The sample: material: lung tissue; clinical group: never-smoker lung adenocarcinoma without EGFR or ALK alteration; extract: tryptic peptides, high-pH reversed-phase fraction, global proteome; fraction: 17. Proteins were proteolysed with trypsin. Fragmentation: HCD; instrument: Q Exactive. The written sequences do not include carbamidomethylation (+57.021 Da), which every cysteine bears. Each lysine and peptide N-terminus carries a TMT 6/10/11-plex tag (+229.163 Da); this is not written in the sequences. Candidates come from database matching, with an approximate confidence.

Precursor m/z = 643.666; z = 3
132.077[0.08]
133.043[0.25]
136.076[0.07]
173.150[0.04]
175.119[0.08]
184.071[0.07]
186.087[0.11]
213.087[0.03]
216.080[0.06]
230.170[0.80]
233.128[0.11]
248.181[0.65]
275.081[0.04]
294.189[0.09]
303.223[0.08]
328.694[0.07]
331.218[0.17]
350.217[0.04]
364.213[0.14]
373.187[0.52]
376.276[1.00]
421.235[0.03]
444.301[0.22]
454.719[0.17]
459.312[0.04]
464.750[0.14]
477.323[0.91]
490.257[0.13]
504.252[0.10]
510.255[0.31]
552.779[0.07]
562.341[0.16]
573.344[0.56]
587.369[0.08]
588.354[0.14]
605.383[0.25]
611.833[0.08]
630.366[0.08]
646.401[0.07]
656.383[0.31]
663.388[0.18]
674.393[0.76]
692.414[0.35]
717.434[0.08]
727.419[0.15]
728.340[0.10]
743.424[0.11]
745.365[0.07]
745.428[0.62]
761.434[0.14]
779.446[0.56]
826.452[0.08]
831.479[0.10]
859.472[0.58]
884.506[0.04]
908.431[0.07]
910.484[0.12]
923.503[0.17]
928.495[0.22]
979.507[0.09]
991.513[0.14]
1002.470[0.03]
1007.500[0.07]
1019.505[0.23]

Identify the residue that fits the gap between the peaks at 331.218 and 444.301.
Gap: 113.083 | Match: leucine or isoleucine (L/I) | Residue mass: 113.084

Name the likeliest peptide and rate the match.
TLETANCMSSQTK (secure)

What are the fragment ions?
y1	376.28
y2	477.32
y3	605.38
y4	692.41
y5	779.45
y6	910.48
b1	331.22
b2	444.30
b3	573.34
b4	674.39
b5	745.43
b6	859.47
b7	1019.51
y2-H2O	459.31
y3-H2O	587.37
y3-NH3	588.35
y3-H2O++	294.19
y5-H2O	761.43
b4-H2O	656.38
b5-H2O	727.42
b7-NH3	1002.47
a1	303.22
a4	646.40
a5	717.43
a6	831.48
a7	991.51
int AN	186.09
int NC	275.08
immonium C(cam)	133.04
tag ion	230.17

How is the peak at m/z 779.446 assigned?
The m/z 779.446 peak is y5, meaning the last 5 residues (SSQTK), charge 1+.

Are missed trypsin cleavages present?
Missed cleavages: none.

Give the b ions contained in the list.
b1, b2, b3, b4, b5, b6 and b7.